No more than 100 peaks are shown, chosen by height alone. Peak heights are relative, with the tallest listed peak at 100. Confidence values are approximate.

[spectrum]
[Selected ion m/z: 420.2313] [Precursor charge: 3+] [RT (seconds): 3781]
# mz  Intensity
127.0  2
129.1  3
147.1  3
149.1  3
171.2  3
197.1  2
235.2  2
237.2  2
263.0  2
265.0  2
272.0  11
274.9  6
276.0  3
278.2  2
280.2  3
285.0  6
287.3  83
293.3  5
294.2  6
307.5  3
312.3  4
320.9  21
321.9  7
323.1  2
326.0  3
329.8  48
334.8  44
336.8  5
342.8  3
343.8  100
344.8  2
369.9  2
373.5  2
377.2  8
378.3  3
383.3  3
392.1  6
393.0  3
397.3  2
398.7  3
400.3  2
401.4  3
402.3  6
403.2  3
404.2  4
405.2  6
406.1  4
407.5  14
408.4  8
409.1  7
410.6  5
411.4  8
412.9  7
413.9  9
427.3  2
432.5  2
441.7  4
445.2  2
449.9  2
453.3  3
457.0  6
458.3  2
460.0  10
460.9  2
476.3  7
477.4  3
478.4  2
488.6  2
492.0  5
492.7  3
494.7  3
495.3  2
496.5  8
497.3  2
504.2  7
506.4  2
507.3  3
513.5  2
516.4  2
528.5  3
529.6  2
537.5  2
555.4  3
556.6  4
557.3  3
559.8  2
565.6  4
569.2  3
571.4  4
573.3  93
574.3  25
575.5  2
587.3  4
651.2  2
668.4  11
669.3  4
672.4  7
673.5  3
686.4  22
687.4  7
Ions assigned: y1 +K at 147.1; y3 +TE at 377.2; y4 +V at 476.3; y5 +P at 573.3; y5++ at 287.3; y6 +V at 672.4; b3 +GKH at 323.1; b5 +TY at 587.3; b6 +V at 686.4; b6++ at 343.8; y8-H2O++ at 460.0; b6-H2O at 668.4; b6-H2O++ at 334.8; y4 isotope at 477.4; y5 isotope at 574.3; y6 isotope at 673.5; b6 isotope at 687.4
Hits:
#1 GKHTYVPVTEK (confidence 99%)
PTMs: none | Formula: C57H91N15O17 | Theoretical neutral mass: 1257.6717 Da | Intensity explained: 54% | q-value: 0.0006 | Stretches of unproven order: G1-H3, T4-Y5, T9-E10

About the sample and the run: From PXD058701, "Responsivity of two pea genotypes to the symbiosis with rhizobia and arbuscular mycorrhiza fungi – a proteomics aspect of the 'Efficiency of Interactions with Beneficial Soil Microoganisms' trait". Material from Lathyrus oleraceus was analysed. The sample: strain: k-3358 (low responsive); material: root; treatment: Rhizobium leguminosarum bv. viciae RCAM 1026 + arbuscular mycorrhizal fungi; time: 4 weeks growth; medium: non-sterile soil. Proteins were cut into peptides with trypsin. Spectra from LTQ Orbitrap, fragmentation method CID. Expect fragment mass errors of up to 0.5 m/z.